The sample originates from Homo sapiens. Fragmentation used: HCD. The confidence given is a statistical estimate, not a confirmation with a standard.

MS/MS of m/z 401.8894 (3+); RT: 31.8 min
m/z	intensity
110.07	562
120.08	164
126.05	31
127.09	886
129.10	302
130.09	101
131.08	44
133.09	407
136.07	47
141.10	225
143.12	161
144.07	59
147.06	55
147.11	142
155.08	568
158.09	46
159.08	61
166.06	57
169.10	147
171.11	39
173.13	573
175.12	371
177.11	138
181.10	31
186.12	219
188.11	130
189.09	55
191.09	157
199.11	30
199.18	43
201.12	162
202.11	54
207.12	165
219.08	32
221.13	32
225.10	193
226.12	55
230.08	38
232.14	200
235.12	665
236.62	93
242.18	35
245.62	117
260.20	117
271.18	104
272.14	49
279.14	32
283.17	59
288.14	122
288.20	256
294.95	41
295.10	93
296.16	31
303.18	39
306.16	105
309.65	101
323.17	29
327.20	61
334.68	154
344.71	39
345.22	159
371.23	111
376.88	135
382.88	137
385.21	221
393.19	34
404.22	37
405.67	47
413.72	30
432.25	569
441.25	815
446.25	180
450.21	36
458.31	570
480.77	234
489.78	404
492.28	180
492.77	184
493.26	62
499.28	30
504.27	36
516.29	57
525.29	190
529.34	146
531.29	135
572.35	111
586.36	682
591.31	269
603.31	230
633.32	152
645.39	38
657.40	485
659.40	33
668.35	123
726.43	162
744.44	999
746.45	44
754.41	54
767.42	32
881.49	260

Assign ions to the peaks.
175.12 (y1 +R), 288.20 (y2 +L), 458.31 (y4 +GL), 529.34 (y5 +A), 586.36 (y6 +G), 657.40 (y7 +A), 744.44 (y8 +S), 881.49 (y9 +H), 441.25 (y9^2+), 489.78 (y10^2+ +P), 525.29 (y11^2+ +A), 382.88 (y12^3+ +P), 155.08 (b2 +GP), 226.12 (b3 +A), 323.17 (b4 +P), 309.65 (b7^2+ +HSA), 158.09 (y1-NH3), 271.18 (y2-NH3), 726.43 (y8-H2O), 432.25 (y9-H2O^2+), 480.77 (y10-H2O^2+), 516.29 (y11-H2O^2+), 393.19 (b10-H2O^2+), 127.09 (a2), 131.08 (internal SA-CO), 141.10 (internal PA-CO), 143.12 (internal GL-CO), 159.08 (internal SA), 169.10 (internal PA), 171.11 (internal GL), 207.12 (internal PH-CO), 225.10 (internal HS), 235.12 (internal PH), 306.16 (internal APH), 110.07 (imm. H)

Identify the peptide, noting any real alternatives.
1. GPAPHSAGAGLLR 99%